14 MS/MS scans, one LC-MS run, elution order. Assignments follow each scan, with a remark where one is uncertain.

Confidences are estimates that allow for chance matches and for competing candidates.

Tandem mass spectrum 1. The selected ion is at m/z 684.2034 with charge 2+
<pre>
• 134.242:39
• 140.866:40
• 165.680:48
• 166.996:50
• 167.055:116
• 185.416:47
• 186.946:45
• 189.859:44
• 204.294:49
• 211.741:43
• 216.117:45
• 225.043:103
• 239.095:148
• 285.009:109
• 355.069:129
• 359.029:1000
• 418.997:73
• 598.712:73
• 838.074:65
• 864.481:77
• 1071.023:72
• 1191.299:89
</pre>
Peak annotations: none
Proposed sequence: unknown
Precursor neutral mass: 1366.392 Da

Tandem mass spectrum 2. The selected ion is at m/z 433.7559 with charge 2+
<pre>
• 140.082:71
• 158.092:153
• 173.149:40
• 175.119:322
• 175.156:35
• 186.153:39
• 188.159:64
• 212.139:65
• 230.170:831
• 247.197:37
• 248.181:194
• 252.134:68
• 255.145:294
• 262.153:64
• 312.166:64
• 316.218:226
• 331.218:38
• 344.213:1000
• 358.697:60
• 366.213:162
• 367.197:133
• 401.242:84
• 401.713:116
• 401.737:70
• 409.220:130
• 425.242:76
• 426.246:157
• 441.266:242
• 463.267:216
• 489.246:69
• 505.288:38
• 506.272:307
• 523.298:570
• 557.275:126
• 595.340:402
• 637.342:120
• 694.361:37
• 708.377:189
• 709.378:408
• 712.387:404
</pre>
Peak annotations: none
Proposed sequence: unidentified
Precursor neutral mass: 865.497 Da

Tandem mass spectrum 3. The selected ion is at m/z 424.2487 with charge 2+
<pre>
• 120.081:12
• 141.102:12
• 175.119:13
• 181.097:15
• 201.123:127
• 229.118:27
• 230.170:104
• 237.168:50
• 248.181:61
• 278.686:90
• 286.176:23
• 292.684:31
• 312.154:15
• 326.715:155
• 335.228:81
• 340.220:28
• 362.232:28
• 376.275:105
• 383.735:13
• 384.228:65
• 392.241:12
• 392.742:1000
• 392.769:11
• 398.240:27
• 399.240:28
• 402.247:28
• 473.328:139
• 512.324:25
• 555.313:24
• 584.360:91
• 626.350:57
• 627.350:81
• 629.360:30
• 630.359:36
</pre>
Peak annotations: none
Proposed sequence: unknown
Precursor neutral mass: 846.483 Da

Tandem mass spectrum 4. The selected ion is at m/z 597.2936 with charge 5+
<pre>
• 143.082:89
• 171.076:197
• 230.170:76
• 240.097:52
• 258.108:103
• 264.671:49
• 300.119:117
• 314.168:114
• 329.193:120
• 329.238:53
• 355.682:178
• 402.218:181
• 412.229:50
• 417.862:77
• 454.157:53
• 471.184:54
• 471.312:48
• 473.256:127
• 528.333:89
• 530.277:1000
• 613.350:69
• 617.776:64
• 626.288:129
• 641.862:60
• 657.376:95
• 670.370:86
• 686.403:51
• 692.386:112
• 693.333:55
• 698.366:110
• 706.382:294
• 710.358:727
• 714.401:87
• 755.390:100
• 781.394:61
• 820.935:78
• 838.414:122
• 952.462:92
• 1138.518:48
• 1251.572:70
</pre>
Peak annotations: none
Proposed sequence: unassigned
Precursor neutral mass: 2981.432 Da

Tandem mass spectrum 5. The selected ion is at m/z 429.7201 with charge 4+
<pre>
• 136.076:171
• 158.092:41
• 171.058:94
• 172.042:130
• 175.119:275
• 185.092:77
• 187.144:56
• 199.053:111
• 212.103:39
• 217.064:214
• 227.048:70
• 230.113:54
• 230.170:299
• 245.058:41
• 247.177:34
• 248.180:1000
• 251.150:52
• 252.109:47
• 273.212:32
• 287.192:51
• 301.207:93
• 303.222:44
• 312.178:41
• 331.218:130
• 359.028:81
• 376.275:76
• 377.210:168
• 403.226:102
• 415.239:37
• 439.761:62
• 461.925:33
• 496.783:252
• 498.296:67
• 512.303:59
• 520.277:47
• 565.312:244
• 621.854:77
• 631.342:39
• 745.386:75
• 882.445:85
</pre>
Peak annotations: none
Proposed sequence: no reliable match
Precursor neutral mass: 1714.851 Da

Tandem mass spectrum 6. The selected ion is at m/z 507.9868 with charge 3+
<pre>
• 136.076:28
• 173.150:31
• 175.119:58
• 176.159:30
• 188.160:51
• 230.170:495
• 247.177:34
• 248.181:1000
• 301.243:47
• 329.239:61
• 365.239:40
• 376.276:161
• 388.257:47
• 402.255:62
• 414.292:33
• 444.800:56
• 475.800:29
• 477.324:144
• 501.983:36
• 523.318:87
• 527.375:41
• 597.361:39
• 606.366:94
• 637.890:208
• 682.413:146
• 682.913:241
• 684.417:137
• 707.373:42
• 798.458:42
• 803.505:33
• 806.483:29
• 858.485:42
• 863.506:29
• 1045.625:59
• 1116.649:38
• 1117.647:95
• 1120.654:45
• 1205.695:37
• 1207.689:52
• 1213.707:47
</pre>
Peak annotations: y1 +K[TMT6plex] at 376.276, y2 +T at 477.324, y3 +E at 606.366, y5 +SI at 806.483, b3 +[TMT6plex]-K[TMT6plex]ES at 803.505, b3++ at 402.255, b5 +IE at 1045.625, b5++ at 523.318, parent-H2O+++ at 501.983, intact tag at 230.170
Proposed sequence: [TMT6plex]-K[TMT6plex]ESIETK[TMT6plex]
Confidence: very low
Could also be: [TMT6plex]-K[TMT6plex]ESITEK[TMT6plex] - very low
Two adjacent residues could be the other way round.
Precursor neutral mass: 1520.939 Da

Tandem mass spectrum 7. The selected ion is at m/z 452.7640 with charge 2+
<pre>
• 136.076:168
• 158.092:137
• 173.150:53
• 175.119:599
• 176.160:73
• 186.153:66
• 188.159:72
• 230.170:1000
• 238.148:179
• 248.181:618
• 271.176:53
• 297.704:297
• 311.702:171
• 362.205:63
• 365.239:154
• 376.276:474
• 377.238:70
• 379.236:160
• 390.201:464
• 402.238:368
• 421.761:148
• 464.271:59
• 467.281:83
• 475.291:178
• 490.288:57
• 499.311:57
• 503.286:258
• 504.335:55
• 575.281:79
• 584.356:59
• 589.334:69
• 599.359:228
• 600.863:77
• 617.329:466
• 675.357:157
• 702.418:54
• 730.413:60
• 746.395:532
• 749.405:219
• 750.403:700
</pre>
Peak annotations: none
Proposed sequence: unknown
Precursor neutral mass: 903.513 Da

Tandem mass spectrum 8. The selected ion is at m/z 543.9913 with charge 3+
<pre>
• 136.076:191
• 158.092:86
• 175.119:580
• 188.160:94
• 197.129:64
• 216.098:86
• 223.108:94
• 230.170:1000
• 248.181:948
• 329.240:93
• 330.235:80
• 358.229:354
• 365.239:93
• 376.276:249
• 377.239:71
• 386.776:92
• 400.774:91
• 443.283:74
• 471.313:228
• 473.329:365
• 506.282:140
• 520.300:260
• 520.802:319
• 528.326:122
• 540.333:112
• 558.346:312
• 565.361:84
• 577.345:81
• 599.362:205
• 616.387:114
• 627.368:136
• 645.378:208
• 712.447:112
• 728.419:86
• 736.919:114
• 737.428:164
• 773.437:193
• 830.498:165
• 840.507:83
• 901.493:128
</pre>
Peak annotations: y1 +R at 175.119, y5 at 616.387, y6++ +L at 365.239, b1 +[TMT6plex]-Q at 358.229, b2 +L at 471.313, b3 +S at 558.346, b4 +S at 645.378, b5 +Q at 773.437, b6 +Q at 901.493, y1-NH3 at 158.092, y4-NH3 at 528.326, y5-NH3 at 599.362, y6-NH3 at 712.447, y7-NH3 at 840.507, b3-H2O at 540.333, b4-H2O at 627.368, a1 at 330.235, internal-SQ at 216.098, intact tag at 230.170
Proposed sequence: [TMT6plex]-QLSSQQLATLRR
Confidence: very high
Precursor error: -0.3 ppm; Taxon: Homo sapiens; Precursor neutral mass: 1628.952 Da

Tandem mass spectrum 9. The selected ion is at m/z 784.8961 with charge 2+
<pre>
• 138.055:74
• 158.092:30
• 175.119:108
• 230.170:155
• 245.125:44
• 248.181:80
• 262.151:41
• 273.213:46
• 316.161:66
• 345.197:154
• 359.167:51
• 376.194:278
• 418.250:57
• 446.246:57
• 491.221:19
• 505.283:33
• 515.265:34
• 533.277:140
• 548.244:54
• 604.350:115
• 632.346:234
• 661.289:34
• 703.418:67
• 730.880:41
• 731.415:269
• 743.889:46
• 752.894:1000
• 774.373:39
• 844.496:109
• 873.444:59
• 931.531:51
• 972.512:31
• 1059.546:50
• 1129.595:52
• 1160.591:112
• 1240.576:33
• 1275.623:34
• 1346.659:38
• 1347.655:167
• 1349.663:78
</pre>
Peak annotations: none
Proposed sequence: no peptide assigned
Precursor neutral mass: 1567.778 Da

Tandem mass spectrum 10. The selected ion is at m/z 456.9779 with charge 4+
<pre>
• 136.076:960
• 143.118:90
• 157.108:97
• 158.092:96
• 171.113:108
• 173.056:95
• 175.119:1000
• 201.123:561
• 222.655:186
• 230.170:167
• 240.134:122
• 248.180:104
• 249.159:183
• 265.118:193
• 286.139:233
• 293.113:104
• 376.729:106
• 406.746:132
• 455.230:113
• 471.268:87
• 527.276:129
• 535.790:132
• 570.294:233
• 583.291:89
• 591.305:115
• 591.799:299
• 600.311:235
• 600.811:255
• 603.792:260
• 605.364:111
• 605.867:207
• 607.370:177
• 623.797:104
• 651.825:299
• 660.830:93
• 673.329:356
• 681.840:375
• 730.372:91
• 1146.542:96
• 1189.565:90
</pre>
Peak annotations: none
Proposed sequence: unknown
Precursor neutral mass: 1823.882 Da

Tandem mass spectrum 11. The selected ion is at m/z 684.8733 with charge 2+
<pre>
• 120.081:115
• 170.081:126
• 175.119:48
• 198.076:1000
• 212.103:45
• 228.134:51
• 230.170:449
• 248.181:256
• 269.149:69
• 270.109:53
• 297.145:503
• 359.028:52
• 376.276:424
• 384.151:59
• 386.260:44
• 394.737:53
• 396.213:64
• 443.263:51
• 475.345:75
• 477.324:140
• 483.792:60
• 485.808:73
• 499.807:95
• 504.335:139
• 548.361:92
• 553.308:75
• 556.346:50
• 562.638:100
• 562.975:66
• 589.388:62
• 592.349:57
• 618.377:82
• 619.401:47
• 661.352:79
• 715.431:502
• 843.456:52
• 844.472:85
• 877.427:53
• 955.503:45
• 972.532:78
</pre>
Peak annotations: none
Proposed sequence: not identified
Precursor neutral mass: 1367.732 Da

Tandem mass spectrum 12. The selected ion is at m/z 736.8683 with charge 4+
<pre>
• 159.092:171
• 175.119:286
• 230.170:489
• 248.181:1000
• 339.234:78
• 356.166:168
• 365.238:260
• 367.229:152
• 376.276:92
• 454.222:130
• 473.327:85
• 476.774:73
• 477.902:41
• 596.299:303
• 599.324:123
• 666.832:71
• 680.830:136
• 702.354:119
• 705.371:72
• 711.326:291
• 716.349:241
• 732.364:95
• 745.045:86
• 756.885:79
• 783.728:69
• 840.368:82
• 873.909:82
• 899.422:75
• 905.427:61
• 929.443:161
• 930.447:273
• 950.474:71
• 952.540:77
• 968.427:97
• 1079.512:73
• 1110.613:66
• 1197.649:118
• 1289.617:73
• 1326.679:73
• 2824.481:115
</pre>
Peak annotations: none
Proposed sequence: unidentified
Precursor neutral mass: 2943.444 Da

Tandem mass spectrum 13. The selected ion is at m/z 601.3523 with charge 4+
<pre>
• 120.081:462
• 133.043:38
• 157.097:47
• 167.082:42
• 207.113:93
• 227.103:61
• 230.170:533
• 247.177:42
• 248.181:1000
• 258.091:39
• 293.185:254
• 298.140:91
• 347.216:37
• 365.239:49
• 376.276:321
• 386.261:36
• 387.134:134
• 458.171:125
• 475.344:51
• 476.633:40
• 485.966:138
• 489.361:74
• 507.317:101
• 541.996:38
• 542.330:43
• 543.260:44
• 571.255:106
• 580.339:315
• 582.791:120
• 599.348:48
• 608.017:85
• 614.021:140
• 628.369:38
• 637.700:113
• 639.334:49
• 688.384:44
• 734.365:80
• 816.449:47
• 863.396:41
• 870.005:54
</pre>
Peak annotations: none
Proposed sequence: none found
Precursor neutral mass: 2401.380 Da

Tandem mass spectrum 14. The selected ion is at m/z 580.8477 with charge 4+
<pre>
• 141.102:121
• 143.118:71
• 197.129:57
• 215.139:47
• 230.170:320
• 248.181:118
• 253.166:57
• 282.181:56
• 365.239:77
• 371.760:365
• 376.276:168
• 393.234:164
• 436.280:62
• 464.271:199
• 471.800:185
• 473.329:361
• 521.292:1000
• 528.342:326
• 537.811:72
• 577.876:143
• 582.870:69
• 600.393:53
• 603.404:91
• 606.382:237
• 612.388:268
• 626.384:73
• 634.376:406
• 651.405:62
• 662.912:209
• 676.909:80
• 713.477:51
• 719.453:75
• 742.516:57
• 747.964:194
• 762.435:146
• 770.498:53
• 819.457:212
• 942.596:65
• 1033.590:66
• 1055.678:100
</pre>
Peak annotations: none
Proposed sequence: no reliable match
Precursor neutral mass: 2319.362 Da

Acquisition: Sample organism: Homo sapiens. Cleaved with trypsin. Fragmentation by HCD; spectra measured on Q Exactive.